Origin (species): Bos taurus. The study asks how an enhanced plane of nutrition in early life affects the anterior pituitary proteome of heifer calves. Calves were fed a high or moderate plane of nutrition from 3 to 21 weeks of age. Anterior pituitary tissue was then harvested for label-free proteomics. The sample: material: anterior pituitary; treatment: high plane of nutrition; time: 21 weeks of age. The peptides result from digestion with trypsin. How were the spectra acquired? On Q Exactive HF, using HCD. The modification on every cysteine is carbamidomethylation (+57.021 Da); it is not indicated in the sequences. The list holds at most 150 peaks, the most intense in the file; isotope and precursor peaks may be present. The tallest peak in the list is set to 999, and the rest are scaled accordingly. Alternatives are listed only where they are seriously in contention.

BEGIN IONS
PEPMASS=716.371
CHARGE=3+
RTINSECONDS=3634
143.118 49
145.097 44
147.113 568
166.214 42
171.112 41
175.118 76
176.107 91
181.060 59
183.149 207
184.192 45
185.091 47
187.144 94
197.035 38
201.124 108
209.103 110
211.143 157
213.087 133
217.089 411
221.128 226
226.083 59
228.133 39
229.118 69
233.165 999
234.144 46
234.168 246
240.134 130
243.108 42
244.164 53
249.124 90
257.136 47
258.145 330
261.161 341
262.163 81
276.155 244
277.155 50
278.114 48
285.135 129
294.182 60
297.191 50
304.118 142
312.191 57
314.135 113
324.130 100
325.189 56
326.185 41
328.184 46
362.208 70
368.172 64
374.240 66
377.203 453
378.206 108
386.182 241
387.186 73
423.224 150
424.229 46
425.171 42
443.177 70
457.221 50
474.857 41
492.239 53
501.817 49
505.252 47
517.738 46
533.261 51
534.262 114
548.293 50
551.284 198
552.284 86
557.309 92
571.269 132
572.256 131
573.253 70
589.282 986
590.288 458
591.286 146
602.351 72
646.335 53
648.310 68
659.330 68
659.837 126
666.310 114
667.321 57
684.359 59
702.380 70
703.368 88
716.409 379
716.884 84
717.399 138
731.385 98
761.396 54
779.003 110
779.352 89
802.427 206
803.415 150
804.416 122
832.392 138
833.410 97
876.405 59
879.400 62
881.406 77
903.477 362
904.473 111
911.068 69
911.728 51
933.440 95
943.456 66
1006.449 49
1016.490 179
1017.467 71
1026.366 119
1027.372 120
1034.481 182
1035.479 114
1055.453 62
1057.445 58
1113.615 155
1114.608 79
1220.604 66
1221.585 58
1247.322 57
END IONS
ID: PDGLHQLDGTPLTAEDIVQK, very high, 99%
Theoretical neutral mass: 2146.0906 Da | Share of listed intensity explained: 22% | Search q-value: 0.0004 | From protein: Secretogranin-3 (SCG3, A6QLI2) | Species: Bos taurus | Cleavage: one end was not made by the enzyme | Order taken from the database: P1-D2, G3-Q6, D8-G9, P11-L12, V18-Q19
Matched peaks: 147.11 y1 | 185.09 a2 | 213.09 b2 | 244.16 y4(2+) | 258.15 y2-17 | 294.18 TPL-18 internal | 312.19 TPL internal | 328.18 DIV internal | 374.24 y3 | 387.19 LDGT internal | 557.31 y10(2+) | 602.35 y5 | 648.31 b6 | 731.39 y6 | 761.40 b7 | 802.43 y7 | 903.48 y8 | 904.47 y8 M+1 | 933.44 b9 | 1016.49 b10-18 | 1017.47 b10-17 | 1034.48 b10 | 1035.48 b10 M+1 | 1113.62 y10